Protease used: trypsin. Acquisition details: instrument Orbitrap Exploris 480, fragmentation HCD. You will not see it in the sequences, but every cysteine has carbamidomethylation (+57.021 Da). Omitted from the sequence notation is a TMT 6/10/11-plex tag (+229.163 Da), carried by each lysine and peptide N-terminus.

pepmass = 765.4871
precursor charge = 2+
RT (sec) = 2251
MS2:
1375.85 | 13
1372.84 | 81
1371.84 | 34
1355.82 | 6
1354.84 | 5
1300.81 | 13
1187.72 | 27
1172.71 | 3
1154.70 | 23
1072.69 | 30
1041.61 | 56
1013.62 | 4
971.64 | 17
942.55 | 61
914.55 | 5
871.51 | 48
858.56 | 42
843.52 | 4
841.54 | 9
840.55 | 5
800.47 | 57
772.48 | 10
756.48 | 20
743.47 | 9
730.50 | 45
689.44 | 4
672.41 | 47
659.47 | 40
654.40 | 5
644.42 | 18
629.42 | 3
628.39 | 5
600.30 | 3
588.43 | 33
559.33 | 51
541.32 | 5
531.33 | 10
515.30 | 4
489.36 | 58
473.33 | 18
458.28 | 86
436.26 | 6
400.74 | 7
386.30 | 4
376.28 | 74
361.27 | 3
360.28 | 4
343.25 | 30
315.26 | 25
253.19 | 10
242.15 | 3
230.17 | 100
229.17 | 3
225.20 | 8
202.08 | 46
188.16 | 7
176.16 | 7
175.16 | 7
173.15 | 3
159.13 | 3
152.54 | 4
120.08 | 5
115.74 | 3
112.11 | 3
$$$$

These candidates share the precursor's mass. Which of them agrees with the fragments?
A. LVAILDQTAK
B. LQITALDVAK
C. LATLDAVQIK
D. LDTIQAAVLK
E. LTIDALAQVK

Choose D, LDTIQAAVLK.

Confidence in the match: 0.99
What each peak is:
m/z 230.17: intact tag
m/z 242.15: int(IQ)
m/z 315.26: a1+
m/z 343.25: b1+
m/z 376.28: y1+
m/z 458.28: b2+
m/z 489.36: y2+
m/z 531.33: a3+
m/z 541.32: b3-H2O+
m/z 559.33: b3+
m/z 588.43: y3+
m/z 644.42: a4+
m/z 654.40: b4-H2O+
m/z 659.47: y4+
m/z 672.41: b4+
m/z 730.50: y5+
m/z 756.48: precursor-H2O++
m/z 772.48: a5+
m/z 800.47: b5+
m/z 841.54: y6-NH3+
m/z 858.56: y6+
m/z 871.51: b6+
m/z 914.55: a7+
m/z 942.55: b7+
m/z 971.64: y7+
m/z 1013.62: a8+
m/z 1041.61: b8+
m/z 1072.69: y8+
m/z 1154.70: b9+
m/z 1187.72: y9+